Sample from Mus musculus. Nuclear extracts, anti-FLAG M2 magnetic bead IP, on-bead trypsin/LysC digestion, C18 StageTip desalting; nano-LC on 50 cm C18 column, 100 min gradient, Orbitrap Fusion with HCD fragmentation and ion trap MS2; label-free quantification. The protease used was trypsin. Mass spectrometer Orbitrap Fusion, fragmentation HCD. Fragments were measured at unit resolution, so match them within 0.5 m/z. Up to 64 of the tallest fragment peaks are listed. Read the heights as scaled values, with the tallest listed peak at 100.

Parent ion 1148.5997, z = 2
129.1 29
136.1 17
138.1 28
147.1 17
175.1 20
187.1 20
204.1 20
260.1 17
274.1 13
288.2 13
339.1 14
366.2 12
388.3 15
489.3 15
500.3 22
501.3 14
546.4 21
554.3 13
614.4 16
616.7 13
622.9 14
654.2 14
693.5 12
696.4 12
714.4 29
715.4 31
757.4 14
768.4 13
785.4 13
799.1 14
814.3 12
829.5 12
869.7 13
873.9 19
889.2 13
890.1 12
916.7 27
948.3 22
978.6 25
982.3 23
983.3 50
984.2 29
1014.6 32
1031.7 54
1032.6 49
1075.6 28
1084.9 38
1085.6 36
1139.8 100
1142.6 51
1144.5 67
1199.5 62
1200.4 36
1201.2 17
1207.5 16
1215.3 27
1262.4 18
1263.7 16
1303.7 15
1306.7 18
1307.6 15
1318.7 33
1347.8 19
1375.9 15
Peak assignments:
mz,ion
129.1,y1-H2O
136.1,imm(Y)
147.1,y1
260.1,y2
388.3,y4
489.3,y5
546.4,y6
693.5,y7
799.1,y15^2
978.6,y10
1139.8,p-H2O^2
1318.7,b12
1375.9,b13
Suggested sequence: IVAAETDRLSYVGNNFGTGALK, 0.90
Molecular formula: C101H162N28O33
Share of listed intensity explained: 21%
Bond coverage: 9 of 21
Protein: DNA-directed RNA polymerase I subunit RPA49 (Polr1e, Q8K202)
Position in protein: 74-95